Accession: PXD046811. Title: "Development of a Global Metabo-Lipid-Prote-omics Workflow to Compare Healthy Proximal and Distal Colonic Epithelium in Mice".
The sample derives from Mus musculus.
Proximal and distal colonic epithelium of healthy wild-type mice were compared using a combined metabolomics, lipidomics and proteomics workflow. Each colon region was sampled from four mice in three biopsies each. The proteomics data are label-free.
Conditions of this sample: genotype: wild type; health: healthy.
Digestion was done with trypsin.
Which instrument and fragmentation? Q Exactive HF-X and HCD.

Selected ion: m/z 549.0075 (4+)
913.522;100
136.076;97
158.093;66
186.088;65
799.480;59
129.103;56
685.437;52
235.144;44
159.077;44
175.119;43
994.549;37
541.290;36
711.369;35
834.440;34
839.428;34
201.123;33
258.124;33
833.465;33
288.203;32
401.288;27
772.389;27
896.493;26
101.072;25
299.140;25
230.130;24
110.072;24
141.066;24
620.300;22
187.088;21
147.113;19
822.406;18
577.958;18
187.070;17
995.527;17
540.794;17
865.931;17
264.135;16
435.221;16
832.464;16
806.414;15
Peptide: unknown
Observed mass: 2192.001 Da